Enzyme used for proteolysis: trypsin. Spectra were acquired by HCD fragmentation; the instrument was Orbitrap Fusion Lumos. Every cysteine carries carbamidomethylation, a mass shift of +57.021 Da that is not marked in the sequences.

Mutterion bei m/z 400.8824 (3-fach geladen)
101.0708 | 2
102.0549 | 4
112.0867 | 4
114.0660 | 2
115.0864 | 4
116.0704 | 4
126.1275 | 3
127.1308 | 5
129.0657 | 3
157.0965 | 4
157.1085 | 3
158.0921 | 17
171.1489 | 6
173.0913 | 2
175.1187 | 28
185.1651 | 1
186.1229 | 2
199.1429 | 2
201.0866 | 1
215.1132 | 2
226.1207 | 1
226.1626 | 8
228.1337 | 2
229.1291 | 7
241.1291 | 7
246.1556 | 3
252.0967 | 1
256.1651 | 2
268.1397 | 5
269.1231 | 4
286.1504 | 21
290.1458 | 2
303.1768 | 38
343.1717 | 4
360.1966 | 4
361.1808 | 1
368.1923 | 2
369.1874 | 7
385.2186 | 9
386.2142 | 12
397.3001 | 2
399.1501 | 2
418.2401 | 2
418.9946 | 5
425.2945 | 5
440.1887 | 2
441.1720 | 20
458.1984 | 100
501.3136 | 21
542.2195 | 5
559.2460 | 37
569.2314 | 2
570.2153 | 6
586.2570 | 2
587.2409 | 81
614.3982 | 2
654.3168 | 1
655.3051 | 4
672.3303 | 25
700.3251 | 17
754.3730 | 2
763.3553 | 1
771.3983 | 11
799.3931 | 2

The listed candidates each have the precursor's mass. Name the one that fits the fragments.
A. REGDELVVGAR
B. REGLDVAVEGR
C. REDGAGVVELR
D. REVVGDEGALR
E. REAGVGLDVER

REGDELVVGAR, listed as A. Ion matches (b and y): 11 for A, 4 for B, 5 for C, 3 for D and 2 for E.

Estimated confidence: firm
Peaks accounted for:
internal-GA-CO: 101.0708
imm. E: 102.0549
imm. R-NH3: 112.0867
internal-GA: 129.0657
internal-VG: 157.0965
y1-H2O: 157.1085
y1-NH3: 158.0921
internal-VV-CO: 171.1489
y1: 175.1187
internal-VV: 199.1429
internal-VGA: 228.1337
y2-NH3: 229.1291
y2: 246.1556
internal-VVG: 256.1651
b2-H2O: 268.1397
b2-NH3: 269.1231
b2: 286.1504
y3: 303.1768
b3: 343.1717
y4-NH3: 385.2186
b4-H2O: 440.1887
b4-NH3: 441.1720
b4: 458.1984
y5: 501.3136
a5: 559.2460
b5-H2O: 569.2314
b5-NH3: 570.2153
b5: 587.2409
y6: 614.3982
a6: 672.3303
b6: 700.3251
a7: 771.3983
b7: 799.3931